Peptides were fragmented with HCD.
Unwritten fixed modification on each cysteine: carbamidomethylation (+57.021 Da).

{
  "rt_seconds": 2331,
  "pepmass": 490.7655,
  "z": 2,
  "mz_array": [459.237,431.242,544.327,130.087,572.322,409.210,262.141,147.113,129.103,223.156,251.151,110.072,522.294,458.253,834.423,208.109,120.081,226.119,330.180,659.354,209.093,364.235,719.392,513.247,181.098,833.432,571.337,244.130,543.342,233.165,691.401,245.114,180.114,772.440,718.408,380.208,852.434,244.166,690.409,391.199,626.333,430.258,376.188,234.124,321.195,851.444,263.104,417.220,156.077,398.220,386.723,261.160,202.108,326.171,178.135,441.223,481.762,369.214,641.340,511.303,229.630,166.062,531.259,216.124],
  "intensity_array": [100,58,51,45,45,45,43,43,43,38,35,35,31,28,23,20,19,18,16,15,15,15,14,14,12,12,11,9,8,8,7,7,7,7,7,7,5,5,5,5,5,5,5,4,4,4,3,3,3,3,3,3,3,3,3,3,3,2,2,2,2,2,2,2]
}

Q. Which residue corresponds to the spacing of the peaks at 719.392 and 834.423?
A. The distance between the peaks is 115.031, which fits the residue mass of aspartate (D), 115.027.

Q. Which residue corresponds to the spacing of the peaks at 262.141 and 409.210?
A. The difference is 147.069, which corresponds to phenylalanine (F), residue mass 147.068.

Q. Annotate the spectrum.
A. 147.11: y1+ +K | 262.14: y2+ +D | 409.21: y3+ +F | 522.29: y4+ +I | 659.35: y5+ +H | 330.18: y5++ | 772.44: y6+ +L | 386.72: y6++ | 209.09: b2+ +[-17.0265]-QP | 459.24: b4+ +LH | 572.32: b5+ +I | 719.39: b6+ +F | 834.42: b7+ +D | 129.10: y1-H2O+ | 130.09: y1-NH3+ | 244.13: y2-H2O+ | 245.11: y2-NH3+ | 391.20: y3-H2O+ | 641.34: y5-H2O+ | 441.22: b4-H2O+ | 181.10: a2+ | 431.24: a4+ | 544.33: a5+ | 481.76: precursor-H2O++ | 223.16: int(LH-CO) | 233.17: int(IF-CO) | 251.15: int(LH) | 261.16: int(IF) | 263.10: int(FD) | 364.24: int(LHI) | 376.19: int(IFD) | 398.22: int(HIF) | 511.30: int(LHIF) | 513.25: int(HIFD) | 110.07: imm. H | 120.08: imm. F

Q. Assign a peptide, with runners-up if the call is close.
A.
1) [-17.0265]-QPLHIFDK (firm)

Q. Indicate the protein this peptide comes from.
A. Peptidylprolyl isomerase domain and WD repeat-containing protein 1 (PPWD1, Q96BP3), residues 213 to 220.

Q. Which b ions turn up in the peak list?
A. b2, b4, b5, b6 and b7.